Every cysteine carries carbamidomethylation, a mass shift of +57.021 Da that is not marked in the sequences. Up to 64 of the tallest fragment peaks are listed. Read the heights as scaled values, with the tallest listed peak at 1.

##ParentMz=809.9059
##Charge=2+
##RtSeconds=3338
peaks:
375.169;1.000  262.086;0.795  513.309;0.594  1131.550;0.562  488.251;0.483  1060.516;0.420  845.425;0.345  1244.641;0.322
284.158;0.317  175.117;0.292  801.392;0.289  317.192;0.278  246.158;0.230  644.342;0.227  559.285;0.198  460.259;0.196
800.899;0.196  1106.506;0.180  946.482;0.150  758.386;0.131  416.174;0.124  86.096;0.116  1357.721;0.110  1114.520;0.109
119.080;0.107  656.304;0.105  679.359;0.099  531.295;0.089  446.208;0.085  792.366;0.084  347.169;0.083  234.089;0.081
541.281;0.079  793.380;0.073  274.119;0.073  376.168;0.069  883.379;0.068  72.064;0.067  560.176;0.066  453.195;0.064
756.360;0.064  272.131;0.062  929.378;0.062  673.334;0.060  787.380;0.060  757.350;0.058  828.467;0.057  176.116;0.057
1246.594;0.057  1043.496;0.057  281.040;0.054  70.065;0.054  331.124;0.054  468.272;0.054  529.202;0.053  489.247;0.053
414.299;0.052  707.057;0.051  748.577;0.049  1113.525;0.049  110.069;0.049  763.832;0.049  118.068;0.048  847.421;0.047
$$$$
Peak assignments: 175.117 -> y1+ | 246.158 -> y2+ | 317.192 -> y3+ | 513.309 -> y5+ | 644.342 -> y6+ | 758.386 -> y7+ | 845.425 -> y8+ | 946.482 -> y9+ | 1060.516 -> y10+ | 1131.550 -> y11+ | 1244.641 -> y12+ | 1357.721 -> y13+ | 679.359 -> y13++ | 262.086 -> b2+ | 375.169 -> b3+ | 488.251 -> b4+ | 559.285 -> b5+ | 673.334 -> b6+ | 1106.506 -> b10+ | 1043.496 -> y10-NH3+ | 1113.525 -> y11-H2O+ | 1114.520 -> y11-NH3+ | 541.281 -> b5-H2O+ | 656.304 -> b6-NH3+ | 756.360 -> b7-H2O+ | 757.350 -> b7-NH3+ | 234.089 -> a2+ | 347.169 -> a3+ | 460.259 -> a4+ | 531.295 -> a5+ | 800.899 -> p-H2O++ | 801.392 -> p-NH3++ | 274.119 -> CL internal | 70.065 -> Imm-P | 86.096 -> Imm-L/I
Proposed sequence: TCLIANTSNMPVAAR
How sure: high
PTMs: only the fixed ones | Molecular formula: C66H115N21O22S2 | Precursor error: +0.3 ppm | Backbone bonds with an ion: 12 of 14 | Precursor neutral mass: 1617.797 Da | Order taken from the database: T1-C2, P11-V12

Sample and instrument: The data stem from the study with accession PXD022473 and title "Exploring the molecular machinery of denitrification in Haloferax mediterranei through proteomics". This sample is of Haloferax mediterranei ATCC 33500 origin. Conditions of this sample: strain: R-4 (ATCC 33500); material: membrane fraction (detergent micelles); genotype: wild type; treatment: anaerobic with 50 mM nitrate (denitrifying); time: 6 days anaerobic incubation; medium: 20% salt water with 0.5% yeast extract; extract: Triton X-100 solubilised membrane proteins; method: reversed-phase peptide LC, positive ESI QTOF, Auto MS/MS. The proteins had been digested by trypsin. Fragmentation by CID.